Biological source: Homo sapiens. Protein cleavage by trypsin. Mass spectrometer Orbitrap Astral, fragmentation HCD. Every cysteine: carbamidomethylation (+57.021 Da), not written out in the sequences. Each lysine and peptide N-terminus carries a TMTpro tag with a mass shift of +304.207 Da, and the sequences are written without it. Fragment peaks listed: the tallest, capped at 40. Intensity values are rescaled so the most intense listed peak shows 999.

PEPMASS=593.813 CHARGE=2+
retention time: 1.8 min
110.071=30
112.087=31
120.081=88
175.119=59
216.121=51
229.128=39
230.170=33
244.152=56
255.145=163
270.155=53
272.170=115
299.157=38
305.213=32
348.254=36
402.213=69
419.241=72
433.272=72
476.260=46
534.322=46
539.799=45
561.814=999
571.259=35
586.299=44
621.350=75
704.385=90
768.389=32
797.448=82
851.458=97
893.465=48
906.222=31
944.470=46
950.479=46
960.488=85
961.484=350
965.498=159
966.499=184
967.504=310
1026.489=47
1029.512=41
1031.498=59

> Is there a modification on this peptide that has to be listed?
Yes. The peptide carries the following: oxidation on M4.

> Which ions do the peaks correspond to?
* 175.119 = y1
* 272.170 = y2
* 419.241 = y3
* 433.272 = b1
* 534.322 = b2
* 621.350 = b3
* 768.389 = b4
* 255.145 = y2-NH3
* 402.213 = y3-NH3
* 704.385 = b4-CH4SO
* 851.458 = b5-CH4SO
* 561.814 = precursor-CH4SO 2+
* 112.087 = immonium R-NH3
* 120.081 = immonium F
* 305.213 = tag ion

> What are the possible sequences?
QTSM[Oxidation]FPR
Probability: 99%

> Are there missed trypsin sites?
Count: 0.

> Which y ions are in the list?
y1, y2 and y3.

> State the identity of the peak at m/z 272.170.
Assignment for m/z 272.170: y2, i.e. the last 2 residues (PR), charge 1+.